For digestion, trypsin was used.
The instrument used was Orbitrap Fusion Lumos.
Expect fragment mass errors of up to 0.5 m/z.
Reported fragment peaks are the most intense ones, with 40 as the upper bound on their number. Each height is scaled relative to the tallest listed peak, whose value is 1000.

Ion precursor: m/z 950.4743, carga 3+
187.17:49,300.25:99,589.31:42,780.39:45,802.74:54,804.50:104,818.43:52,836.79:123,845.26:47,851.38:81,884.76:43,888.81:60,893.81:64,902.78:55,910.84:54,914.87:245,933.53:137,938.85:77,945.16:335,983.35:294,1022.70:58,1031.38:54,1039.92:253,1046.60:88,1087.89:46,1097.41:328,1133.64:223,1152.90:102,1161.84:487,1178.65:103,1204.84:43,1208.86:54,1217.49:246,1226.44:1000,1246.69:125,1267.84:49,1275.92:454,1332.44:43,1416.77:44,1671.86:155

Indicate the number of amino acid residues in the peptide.
Residue count: 25.

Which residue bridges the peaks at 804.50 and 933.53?
Gap 129.03: glutamate (E), residue mass 129.04.

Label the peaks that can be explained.
* 589.31 = y_4
* 804.50 = y_6 +NT
* 933.53 = y_7 +E
* 1046.60 = y_8 +L
* 1133.64 = y_9 +S
* 1246.69 = y_10 +L
* 1416.77 = y_12 +GL
* 1671.86 = y_15 +PGT
* 836.79 = y_15^2
* 914.87 = y_16^2 +R
* 983.35 = y_17^2 +H
* 1039.92 = y_18^2 +L
* 1097.41 = y_19^2 +D
* 1161.84 = y_20^2 +E
* 1226.44 = y_21^2 +E
* 1275.92 = y_22^2 +V
* 1332.44 = y_23^2 +L
* 888.81 = y_23^3
* 187.17 = b_2 +EG
* 300.25 = b_3 +L
* 1022.70 = b_9
* 1178.65 = b_10 +R
* 802.74 = b_15^2
* 902.78 = b_17^2 +LS
* 1152.90 = y_20-H2O^2
* 1217.49 = y_21-H2O^2 or y_21-NH3^2

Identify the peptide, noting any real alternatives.
EGLVEEDLHRPGTGLLSLENTHNYR, near certain, 99%

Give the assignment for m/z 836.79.
m/z 836.79 is identified as y_15^2, representing the last 15 residues (PGTGLLSLENTHNYR), charge 2+.

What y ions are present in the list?
y4, y6, y7, y8, y9, y10, y12, y15, y16, y17, y18, y19, y20, y21, y22 and y23.